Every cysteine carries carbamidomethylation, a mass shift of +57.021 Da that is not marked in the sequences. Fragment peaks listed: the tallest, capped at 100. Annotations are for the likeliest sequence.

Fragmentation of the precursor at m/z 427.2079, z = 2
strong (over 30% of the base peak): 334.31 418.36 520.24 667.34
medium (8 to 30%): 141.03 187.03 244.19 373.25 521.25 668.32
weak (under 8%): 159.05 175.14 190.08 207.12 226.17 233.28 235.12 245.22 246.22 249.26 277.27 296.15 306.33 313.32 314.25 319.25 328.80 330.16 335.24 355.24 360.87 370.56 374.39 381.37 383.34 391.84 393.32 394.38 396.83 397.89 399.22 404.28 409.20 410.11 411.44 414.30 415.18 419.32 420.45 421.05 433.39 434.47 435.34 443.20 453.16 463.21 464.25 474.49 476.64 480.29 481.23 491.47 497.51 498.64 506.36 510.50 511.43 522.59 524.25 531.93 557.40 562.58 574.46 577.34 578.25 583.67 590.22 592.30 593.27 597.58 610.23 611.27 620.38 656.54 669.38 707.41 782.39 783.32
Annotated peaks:
159.05  a2
187.03  b2
244.19  y2
334.31  y5^2+
355.24  y3-18
373.25  y3
374.39  y3 isotope
418.36  precursor-18^2+
463.21  b4-18
464.25  b4-18 isotope
481.23  b4
520.24  y4
521.25  y4 isotope
592.30  b5-18
593.27  b5-18 isotope
610.23  b5
611.27  b5 isotope
667.34  y5
668.32  y5 isotope
782.39  y6
783.32  y6 isotope
Peptide: ADFFEPK [near certain]
Mods: none
Formula: C41H56N8O12
Calculated mass: 852.4018 Da
Precursor error: -0.6 ppm
Backbone bonds with an ion: 5 of 6
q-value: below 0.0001
Measured neutral mass: 852.401 Da

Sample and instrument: Organism(s): Magallana gigas. Sample conditions: material: gill mitochondria; extract: phosphoprotein-enriched mitochondrial proteins. The enzyme used for digestion was trypsin. Fragment masses are of low resolution, good to about 0.5 m/z.